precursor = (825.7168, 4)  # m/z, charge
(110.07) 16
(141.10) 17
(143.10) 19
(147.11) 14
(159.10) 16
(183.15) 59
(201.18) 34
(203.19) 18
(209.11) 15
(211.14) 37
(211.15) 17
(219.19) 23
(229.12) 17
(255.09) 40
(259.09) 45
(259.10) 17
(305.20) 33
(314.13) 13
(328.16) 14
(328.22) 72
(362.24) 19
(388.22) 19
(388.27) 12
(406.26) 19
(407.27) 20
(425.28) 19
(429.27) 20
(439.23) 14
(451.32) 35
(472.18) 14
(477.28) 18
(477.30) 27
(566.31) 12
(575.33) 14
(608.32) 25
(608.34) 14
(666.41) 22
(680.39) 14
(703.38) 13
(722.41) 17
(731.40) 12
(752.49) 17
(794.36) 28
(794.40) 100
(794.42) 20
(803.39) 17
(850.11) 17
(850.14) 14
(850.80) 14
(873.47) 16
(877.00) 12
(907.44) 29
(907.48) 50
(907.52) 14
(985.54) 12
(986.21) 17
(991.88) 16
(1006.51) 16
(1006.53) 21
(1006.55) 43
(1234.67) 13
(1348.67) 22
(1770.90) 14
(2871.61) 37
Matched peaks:
y3 +PLV: 328.22
y4 +T: 429.27
y7 +PLL: 752.49
b1 +(+304.21)-T: 406.26
b2 +A: 477.30
b3 +M: 608.34
b5 +AD: 794.40
b6 +L: 907.48
b7 +V: 1006.55
b9 +LD: 1234.67
b18³⁺: 850.14
b21 +PLL: 2871.61
int(PLLT): 425.28
immonium H: 110.07
Sequence: (+304.21)-TAMADLVLDNLEAHFLGK(+304.21)PLLTPLV
Posterior probability: 90%
Calculated monoisotopic mass: 3298.8824 Da | Precursor error: -13.4 ppm

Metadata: The origin of the sample is Arachis hypogaea. Experimental condition: run type: fraction series; material: shell; extract: high-pH reversed-phase peptide fraction; itraq channels: mixed treatment conditions. Proteins were digested with trypsin. The instrument was TripleTOF 5600.